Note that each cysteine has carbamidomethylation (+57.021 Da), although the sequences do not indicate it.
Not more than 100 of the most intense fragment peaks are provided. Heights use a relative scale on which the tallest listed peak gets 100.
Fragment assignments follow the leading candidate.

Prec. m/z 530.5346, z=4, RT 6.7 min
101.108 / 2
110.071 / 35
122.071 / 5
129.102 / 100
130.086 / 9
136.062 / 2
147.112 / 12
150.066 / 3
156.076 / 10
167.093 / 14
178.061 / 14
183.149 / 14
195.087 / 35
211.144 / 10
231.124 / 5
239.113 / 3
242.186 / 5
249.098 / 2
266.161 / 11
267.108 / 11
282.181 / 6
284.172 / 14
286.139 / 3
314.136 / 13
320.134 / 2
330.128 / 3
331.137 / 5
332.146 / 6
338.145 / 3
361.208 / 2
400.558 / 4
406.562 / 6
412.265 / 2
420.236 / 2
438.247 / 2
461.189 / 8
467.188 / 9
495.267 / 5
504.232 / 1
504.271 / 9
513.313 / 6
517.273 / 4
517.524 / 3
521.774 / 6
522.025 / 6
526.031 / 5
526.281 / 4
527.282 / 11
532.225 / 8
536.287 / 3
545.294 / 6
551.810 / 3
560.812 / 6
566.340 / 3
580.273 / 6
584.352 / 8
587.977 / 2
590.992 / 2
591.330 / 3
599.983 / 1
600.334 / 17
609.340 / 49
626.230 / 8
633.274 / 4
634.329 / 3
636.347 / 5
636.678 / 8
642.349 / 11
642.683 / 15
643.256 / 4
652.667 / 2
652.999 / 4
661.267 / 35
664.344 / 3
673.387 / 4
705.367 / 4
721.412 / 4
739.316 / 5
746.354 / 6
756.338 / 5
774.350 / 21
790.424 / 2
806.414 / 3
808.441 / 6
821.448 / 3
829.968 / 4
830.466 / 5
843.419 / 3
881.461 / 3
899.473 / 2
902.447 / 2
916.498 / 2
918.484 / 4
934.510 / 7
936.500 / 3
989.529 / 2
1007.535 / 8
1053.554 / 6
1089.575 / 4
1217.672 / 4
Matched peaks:
  147.112 y1
  284.172 y2
  412.265 y3
  513.313 y4
  584.352 y5
  721.412 y6
  361.208 y6^2+
  808.441 y7
  936.500 y8
  1007.535 y9
  504.271 y9^2+
  560.812 y10^2+
  1217.672 y11
  609.340 y11^2+
  406.562 y11^3+
  673.387 y12^2+
  829.968 y15^2+
  642.349 y17^3+
  195.087 b2
  332.146 b3
  461.189 b4
  532.225 b5
  661.267 b6
  331.137 b6^2+
  774.350 b7
  902.447 b8
  918.484 b17^2+
  129.102 y1-H2O
  130.086 y1-NH3
  266.161 y2-H2O
  566.340 y5-H2O
  790.424 y7-H2O
  989.529 y9-H2O
  495.267 y9-H2O^2+
  551.810 y10-H2O^2+
  600.334 y11-H2O^2+
  821.448 y15-NH3^2+
  314.136 b3-H2O
  643.256 b6-H2O
  756.338 b7-H2O
  167.093 a2
  504.232 a5
  633.274 a6
  746.354 a7
  526.031 precursor-H2O^4+
  526.281 precursor-NH3^4+
  183.149 internal PL-CO
  211.144 internal PL
  239.113 internal HE-CO
  242.186 internal IK
  249.098 internal HE-H2O
  267.108 internal HE
  282.181 internal PLA
  320.134 internal HEA-H2O
  330.128 internal EAE
  338.145 internal HEA
  438.247 internal HATK
  467.188 internal HEAE
  634.329 internal PLAQSH
  101.108 imm K
  110.071 imm H
  642.683 y17^3+ iso1
  830.466 y15^2+ iso1
Best match: GHHEAEIKPLAQSHATKHK, probability 65% or GHHEAELKPLAQSHATKHK, probability 35%

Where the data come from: The biological material was derived from Homo sapiens. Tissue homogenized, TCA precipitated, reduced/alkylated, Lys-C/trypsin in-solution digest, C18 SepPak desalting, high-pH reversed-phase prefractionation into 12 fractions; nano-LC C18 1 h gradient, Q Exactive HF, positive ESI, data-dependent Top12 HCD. Sample details: material: right atrium biopsy; clinical group: mitral valve regurgitation; fraction: 5. Peptides were generated by digestion with trypsin. Peptide fragmentation: HCD.